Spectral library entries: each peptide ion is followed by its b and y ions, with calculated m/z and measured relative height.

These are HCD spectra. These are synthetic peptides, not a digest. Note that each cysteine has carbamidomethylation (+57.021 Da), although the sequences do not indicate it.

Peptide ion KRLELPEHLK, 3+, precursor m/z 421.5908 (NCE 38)
x=147.113 y=35 <y1>
x=199.132 y=2 <y3++>
x=199.647 y=2 <b3++>
x=260.197 y=28 <y2>
x=264.169 y=11 <b4++>
x=285.203 y=18 <b2>
x=312.179 y=21 <y5++>
x=320.711 y=3 <b5++>
x=369.237 y=4 <b6++>
x=397.256 y=55 <y3>
x=398.287 y=8 <b3>
x=433.758 y=2 <b7++>
x=502.288 y=5 <b8++>
x=526.298 y=27 <y4>
x=527.330 y=100 <b4>
x=623.351 y=59 <y5>
x=640.414 y=20 <b5>
x=736.435 y=2 <y6>
x=737.467 y=2 <b6>
x=866.509 y=19 <b7>

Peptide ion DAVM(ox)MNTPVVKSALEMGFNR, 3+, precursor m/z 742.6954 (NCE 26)
x=175.119 y=40 <y1>
x=187.071 y=60 <b2>
x=286.140 y=60 <b3>
x=433.175 y=40 <b4>
x=493.252 y=20 <y4>
x=624.292 y=20 <y5>
x=724.390 y=100 <y13++>
x=737.376 y=100 <b14++>
x=753.335 y=40 <y6>
x=774.914 y=40 <y14++>
x=831.935 y=60 <y15++>
x=866.419 y=40 <y7>
x=897.456 y=80 <y16++>
x=970.973 y=60 <y17++>

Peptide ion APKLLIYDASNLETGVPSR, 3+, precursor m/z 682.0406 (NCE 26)
x=169.097 y=3 <b2>
x=175.119 y=9 <y1>
x=180.106 y=3 <y3++>
x=308.674 y=3 <y6++>
x=359.204 y=83 <y3>
x=410.276 y=4 <b4>
x=457.771 y=5 <b8++>
x=458.272 y=17 <y4>
x=493.289 y=4 <b9++>
x=515.294 y=55 <y5>
x=523.360 y=12 <b5>
x=530.275 y=3 <y10++>
x=593.827 y=11 <b11++>
x=616.341 y=100 <y6>
x=636.444 y=26 <b6>
x=650.369 y=13 <b12++>
x=714.890 y=7 <b13++>
x=745.384 y=82 <y7>
x=765.414 y=8 <b14++>
x=793.925 y=4 <b15++>
x=799.508 y=6 <b7>
x=843.459 y=3 <b16++>
x=858.468 y=21 <y8>
x=914.535 y=9 <b8>
x=972.511 y=13 <y9>
x=985.572 y=10 <b9>
x=1059.543 y=9 <y10>
x=1072.604 y=9 <b10>
x=1186.647 y=17 <b11>
x=1245.607 y=2 <y12>
x=1299.731 y=6 <b12>

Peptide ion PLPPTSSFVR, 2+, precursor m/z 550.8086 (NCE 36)
x=175.119 y=9 <y1>
x=211.144 y=14 <b2>
x=274.187 y=2 <y2>
x=397.214 y=53 <y7++>
x=421.256 y=2 <y3>
x=445.740 y=100 <y8++>
x=508.288 y=5 <y4>
x=595.320 y=22 <y5>
x=696.367 y=34 <y6>
x=793.420 y=96 <y7>
x=890.473 y=60 <y8>
x=1003.557 y=2 <y9>

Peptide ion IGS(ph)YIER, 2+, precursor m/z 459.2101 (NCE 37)
x=171.113 y=18 <b2>
x=175.119 y=100 <y1>
x=304.162 y=35 <y2>
x=417.246 y=54 <y3>
x=580.309 y=38 <y4>

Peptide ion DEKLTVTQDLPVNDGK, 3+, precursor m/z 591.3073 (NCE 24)
x=147.113 y=1 <y1>
x=187.090 y=1 <b3++>
x=204.134 y=3 <y2>
x=245.077 y=4 <b2>
x=315.166 y=27 <y6++>
x=319.161 y=2 <y3>
x=371.708 y=5 <y7++>
x=373.172 y=1 <b3>
x=394.213 y=3 <b7++>
x=433.204 y=5 <y4>
x=486.256 y=4 <b4>
x=493.251 y=3 <y9++>
x=515.756 y=19 <b9++>
x=532.273 y=5 <y5>
x=543.775 y=4 <y10++>
x=572.298 y=4 <b10++>
x=587.304 y=8 <b5>
x=629.325 y=100 <y6>
x=670.359 y=1 <b12++>
x=686.372 y=15 <b6>
x=742.409 y=8 <y7>
x=764.422 y=2 <y14++>
x=787.420 y=7 <b7>
x=857.436 y=15 <y8>
x=915.478 y=2 <b8>
x=985.495 y=3 <y9>
x=1030.505 y=26 <b9>
x=1143.589 y=4 <b10>